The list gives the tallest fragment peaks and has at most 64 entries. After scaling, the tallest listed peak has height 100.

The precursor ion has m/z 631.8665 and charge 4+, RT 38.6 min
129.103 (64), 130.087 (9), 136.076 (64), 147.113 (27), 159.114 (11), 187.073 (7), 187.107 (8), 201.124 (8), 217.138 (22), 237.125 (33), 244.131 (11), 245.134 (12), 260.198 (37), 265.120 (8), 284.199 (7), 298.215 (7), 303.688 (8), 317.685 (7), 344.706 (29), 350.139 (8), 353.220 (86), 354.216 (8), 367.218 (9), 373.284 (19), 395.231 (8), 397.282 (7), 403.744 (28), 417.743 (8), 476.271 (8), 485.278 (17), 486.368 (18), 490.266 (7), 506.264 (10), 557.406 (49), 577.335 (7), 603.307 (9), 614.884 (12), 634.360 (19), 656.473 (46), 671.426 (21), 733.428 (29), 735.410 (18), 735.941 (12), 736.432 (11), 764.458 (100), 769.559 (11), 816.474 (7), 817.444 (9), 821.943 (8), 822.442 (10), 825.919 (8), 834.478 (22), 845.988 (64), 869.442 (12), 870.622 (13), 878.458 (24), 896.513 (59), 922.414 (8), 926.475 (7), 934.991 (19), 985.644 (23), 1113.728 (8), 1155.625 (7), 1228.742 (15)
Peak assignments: y1-H2O 129.103, y1-NH3 130.087, immonium Y 136.076, y1 147.113, internal-GE 187.073, internal-VT 201.124, internal-TY-CO 237.125, internal-KD 244.131, y2 260.198, internal-TY 265.120, internal-LVA 284.199, internal-ALI 298.215, b5^2 317.685, internal-YGE 350.139, b6^2 367.218, y3 373.284, internal-LVAL 397.282, b7^2 417.743, y4 486.368, b8-H2O^2 490.266, internal-VKDY 506.264, y5 557.406, y11^2 614.884, b5 634.360, y6 656.473, y12^2 671.426, b6 733.428, y13^2 735.941, y14^2 764.458, y7 769.559, b7-H2O 816.474, b7-NH3 817.444, b7 834.478, y15^2 845.988, b15-H2O^2 869.442, y16^2 896.513, b16-NH3^2 926.475, b16^2 934.991, y9 985.644, y10 1113.728
First choice: KVKDYVTYGEIDKDTLVALILK
Confidence: 99%
Close rivals: none found
Modified residues: none; Formula: C117H194N26O35; Theoretical neutral mass: 2523.4200 Da; Mass error: +6.7 ppm; Cleavages seen: 16 of 21; Source protein: Large ribosomal subunit protein uL30 (rpl30, Q6LXD2); Organism: Methanococcus maripaludis; Neutral mass: 2523.437 Da; Order taken from the database: K1-Y5, D14-T15

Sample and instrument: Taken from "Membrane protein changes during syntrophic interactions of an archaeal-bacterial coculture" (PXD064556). Organisms in this study: Nitratidesulfovibrio vulgaris str. Hildenborough and Methanococcus maripaludis S2. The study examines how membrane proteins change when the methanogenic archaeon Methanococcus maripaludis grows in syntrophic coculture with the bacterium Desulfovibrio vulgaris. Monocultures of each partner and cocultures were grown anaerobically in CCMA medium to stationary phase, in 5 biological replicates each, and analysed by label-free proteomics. Experimental condition: material: whole cells; medium: CCMA medium, anaerobic, 37 °C; time: stationary phase. Protease used: trypsin. The spectra come from Orbitrap Exploris 480, and fragmentation was by HCD.